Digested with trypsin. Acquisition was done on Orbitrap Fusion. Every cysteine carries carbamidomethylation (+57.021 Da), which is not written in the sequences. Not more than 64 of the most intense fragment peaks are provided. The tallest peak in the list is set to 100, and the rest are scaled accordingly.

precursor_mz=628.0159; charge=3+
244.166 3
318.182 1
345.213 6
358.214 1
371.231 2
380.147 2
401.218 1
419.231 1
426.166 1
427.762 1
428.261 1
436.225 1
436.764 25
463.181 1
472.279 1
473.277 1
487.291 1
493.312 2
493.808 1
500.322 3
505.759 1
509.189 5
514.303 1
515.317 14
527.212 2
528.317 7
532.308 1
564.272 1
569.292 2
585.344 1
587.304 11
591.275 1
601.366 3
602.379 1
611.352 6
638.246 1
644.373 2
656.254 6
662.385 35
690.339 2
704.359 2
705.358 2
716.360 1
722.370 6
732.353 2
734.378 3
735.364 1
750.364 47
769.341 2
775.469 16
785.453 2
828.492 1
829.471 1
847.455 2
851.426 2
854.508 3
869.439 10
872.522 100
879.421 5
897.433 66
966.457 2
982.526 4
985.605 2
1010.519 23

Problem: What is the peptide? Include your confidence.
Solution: KIETDYFIPLFGLTPK - very strong, 99%

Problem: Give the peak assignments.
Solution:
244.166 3 y2
318.182 1 internal LFG
345.213 6 y3
358.214 1 internal FIP
371.231 2 b3
380.147 2 internal TDY
401.218 1 ?
419.231 1 ?
426.166 1 internal DYF
427.762 1 y8-H2O^2
428.261 1 y8-H2O^2 iso1
436.225 1 ?
436.764 25 y8^2
463.181 1 ?
472.279 1 b4
473.277 1 ?
487.291 1 ?
493.312 2 y9^2
493.808 1 ?
500.322 3 ?
505.759 1 b8^2
509.189 5 internal ETDY
514.303 1 ?
515.317 14 y5
527.212 2 internal TDYF
528.317 7 internal PLFGL
532.308 1 ?
564.272 1 ?
569.292 2 b5-H2O
585.344 1 ?
587.304 11 b5
591.275 1 ?
601.366 3 ?
602.379 1 ?
611.352 6 ?
638.246 1 ?
644.373 2 y6-H2O
656.254 6 ?
662.385 35 y6
690.339 2 ?
704.359 2 b12-NH3^2
705.358 2 ?
716.360 1 ?
722.370 6 a6
732.353 2 b6-H2O
734.378 3 ?
735.364 1 ?
750.364 47 b6
769.341 2 ?
775.469 16 y7
785.453 2 ?
828.492 1 ?
829.471 1 ?
847.455 2 ?
851.426 2 ?
854.508 3 y8-H2O
869.439 10 a7
872.522 100 y8
879.421 5 b7-H2O
897.433 66 b7
966.457 2 ?
982.526 4 a8
985.605 2 y9
1010.519 23 b8

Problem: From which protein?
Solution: Ferredoxin--NADP reductase (BB050_01110, A0AAC9GH89, Flavobacterium anhuiense), residues 256 to 271 (other genes whose proteins hold it: 1).

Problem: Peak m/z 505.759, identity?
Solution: m/z 505.759 is b8^2: the first 8 residues (KIETDYFI), charge 2+.

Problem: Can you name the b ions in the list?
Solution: b3, b4, b5, b6, b7 and b8.